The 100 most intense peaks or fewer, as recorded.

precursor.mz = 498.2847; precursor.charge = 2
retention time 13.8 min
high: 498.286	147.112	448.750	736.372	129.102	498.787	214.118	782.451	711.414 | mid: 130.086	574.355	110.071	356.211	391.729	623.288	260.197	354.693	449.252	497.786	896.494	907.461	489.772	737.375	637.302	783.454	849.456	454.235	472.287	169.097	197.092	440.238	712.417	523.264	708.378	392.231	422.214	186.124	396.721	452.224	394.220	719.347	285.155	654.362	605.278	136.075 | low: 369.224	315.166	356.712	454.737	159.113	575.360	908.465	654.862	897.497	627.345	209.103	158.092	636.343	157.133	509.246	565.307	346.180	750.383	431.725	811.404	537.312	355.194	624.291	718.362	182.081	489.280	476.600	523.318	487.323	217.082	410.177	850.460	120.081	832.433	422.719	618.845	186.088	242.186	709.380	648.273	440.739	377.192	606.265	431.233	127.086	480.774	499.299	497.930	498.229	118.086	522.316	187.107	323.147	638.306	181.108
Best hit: VNAHSNILK
How sure: secure
Modified residues: none
Calculated monoisotopic mass: 994.5560 Da
Precursor mass error: -1.1 ppm
Share of listed intensity explained: 76%
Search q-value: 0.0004
Organism: Homo sapiens
Fragment matches: imm. H (110.071); y1-H2O (129.102); y1-NH3 (130.086); y1 (147.112); int(NA-CO) (158.092); int(AH-CO) (181.108); int(NA) (186.088); a2 (186.124); b2-NH3 (197.092); int(AH) (209.103); b2 (214.118); y2-H2O (242.186); y2 (260.197); b3 (285.155); int(SNI) (315.166); int(NAH) (323.147); y6++ (356.211); y6++ isotope (356.712); y7++ (391.729); y7++ isotope (392.231); a4 (394.220); int(NAHS) (410.177); b4 (422.214); y8-NH3++ (440.238); y8-NH3++ isotope (440.739); y8++ (448.750); y8++ isotope (449.252); int(HSNI) (452.224); y4 (487.323); precursor-H2O++ (489.280); precursor-NH3++ (489.772); precursor++ (498.286); precursor++ isotope (498.787); b5 (509.246); y5 (574.355); y5 isotope (575.360); b6-H2O (605.278); b6-NH3 (606.265); b6 (623.288); b6 isotope (624.291); a7 (708.378); a7 isotope (709.380); y6 (711.414); y6 isotope (712.417); b7-H2O (718.362); b7-NH3 (719.347); b7 (736.372); b7 isotope (737.375); y7 (782.451); y7 isotope (783.454); b8-NH3 (832.433); b8 (849.456); b8 isotope (850.460); y8 (896.494); y8 isotope (897.497)

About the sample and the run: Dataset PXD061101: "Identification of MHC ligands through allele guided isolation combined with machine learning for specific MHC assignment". The origin of the sample is Homo sapiens. Sample conditions: strain: LP-1; material: cell line MHC class I immunopeptides; extract: 20% acetonitrile C18 elution. The peptides under study were measured in the absence of a protease digestion step. MS/MS on Q Exactive, fragmentation by HCD.